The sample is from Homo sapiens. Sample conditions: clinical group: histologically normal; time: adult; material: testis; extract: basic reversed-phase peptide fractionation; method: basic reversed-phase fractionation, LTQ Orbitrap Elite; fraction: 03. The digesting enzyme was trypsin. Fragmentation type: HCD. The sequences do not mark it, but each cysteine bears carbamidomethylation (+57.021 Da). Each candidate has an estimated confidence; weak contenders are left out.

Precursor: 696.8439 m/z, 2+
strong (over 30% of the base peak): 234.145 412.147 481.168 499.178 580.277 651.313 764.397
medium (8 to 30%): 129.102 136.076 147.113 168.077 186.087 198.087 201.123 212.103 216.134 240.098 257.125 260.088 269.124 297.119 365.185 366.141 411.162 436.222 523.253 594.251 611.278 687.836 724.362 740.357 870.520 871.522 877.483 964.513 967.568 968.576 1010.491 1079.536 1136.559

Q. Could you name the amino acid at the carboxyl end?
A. K, that is, lysine.

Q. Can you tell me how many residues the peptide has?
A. 15 residues long.

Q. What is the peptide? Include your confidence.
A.
- QGAGDSLIAGSAMSK [0.99]

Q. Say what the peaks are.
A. y1-H2O (129.102); y1 (147.113); b2-H2O (168.077); b2 (186.087); int. SL (201.123); y2-H2O (216.134); y2 (234.145); b3-NH3 (240.098); b3 (257.125); int. GDS (260.088); b4-NH3 (297.119); y3 (365.185); b5-H2O (411.162); b5-NH3 (412.147); y4 (436.222); b6-NH3 (499.178); y5 (523.253); y6 (580.277); b7-H2O (611.278); y7 (651.313); p-H2O++ (687.836); b8-H2O (724.362); y8 (764.397); y9 (877.483); y10 (964.513); b12-H2O (1010.491); y11 (1079.536); y12 (1136.559)

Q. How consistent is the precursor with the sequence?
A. The mass error is +1.3 ppm, as the calculated m/z is 696.8430.

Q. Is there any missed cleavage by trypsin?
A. The peptide contains none.

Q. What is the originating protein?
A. Cancer/testis antigen family 45 member A1 (CT45A1, Q5HYN5), residues 40 to 54; number of other genes with the same peptide: 8.

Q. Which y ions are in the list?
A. y1, y2, y3, y4, y5, y6, y7, y8, y9, y10, y11 and y12.